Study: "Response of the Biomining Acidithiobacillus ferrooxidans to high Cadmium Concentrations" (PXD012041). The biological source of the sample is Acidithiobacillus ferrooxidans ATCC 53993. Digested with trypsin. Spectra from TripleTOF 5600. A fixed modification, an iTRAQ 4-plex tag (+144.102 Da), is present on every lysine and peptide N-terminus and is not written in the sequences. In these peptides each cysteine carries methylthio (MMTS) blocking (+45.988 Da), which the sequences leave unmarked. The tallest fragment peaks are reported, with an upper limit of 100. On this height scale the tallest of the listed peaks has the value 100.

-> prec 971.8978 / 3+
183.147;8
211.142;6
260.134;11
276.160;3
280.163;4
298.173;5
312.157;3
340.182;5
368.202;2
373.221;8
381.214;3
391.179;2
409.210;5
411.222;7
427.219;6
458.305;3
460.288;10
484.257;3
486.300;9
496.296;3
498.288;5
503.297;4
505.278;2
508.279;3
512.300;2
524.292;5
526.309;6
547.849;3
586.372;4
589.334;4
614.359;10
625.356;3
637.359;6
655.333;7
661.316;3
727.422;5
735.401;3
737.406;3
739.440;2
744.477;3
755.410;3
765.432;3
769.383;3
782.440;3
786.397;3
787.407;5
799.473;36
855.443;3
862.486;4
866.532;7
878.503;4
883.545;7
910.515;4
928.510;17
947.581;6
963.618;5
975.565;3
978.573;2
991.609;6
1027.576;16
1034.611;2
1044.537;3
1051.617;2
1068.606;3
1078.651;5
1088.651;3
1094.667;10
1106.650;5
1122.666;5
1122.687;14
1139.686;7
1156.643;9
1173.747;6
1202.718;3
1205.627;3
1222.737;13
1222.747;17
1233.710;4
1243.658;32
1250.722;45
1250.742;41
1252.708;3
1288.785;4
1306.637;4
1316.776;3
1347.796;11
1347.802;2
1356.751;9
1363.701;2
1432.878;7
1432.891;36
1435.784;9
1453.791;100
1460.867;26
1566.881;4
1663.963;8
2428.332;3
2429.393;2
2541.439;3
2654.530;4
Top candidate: DLLQLRPAAQPIPLSEVEPIEAITR, probability 0.99
Theoretical neutral mass: 2912.6457 Da; Bonds covered: 18 of 24; Protein match: Glutamate synthase large subunit (DN052_03995, A0A2W1KSB4); Protein positions: 830-854; Organism: Acidithiobacillus ferrooxidans; Measured neutral mass: 2912.672 Da; Residues the ladder does not order: L5-R6, P7-A8, P19-I20, A22-R25
Peak labels: 211.142: int. PI, 260.134: b1, 373.221: b2, 411.222: int. PIEA, 427.219: int. PLSE, 458.305: a3, 460.288: y4, 486.300: b3, 505.278: y9-H2O++, 586.372: a4, 589.334: y5, 614.359: b4, 625.356: int. PIEAIT, 637.359: int. PIPLSE, 655.333: int. PLSEVE, 782.440: y7-NH3, 799.473: y7, 866.532: b6-NH3, 883.545: b6, 910.515: y8-H2O, 928.510: y8, 1027.576: y9, 1034.611: b8-NH3, 1051.617: b8, 1122.666: b9, 1156.643: y10, 1222.737: a10, 1233.710: b10-NH3, 1243.658: y11, 1250.742: b10, 1347.796: b11, 1356.751: y12, 1432.878: a12, 1435.784: y13-H2O, 1453.791: y13, 1460.867: b12, 1566.881: y14, 2428.332: y22, 2541.439: y23, 2654.530: y24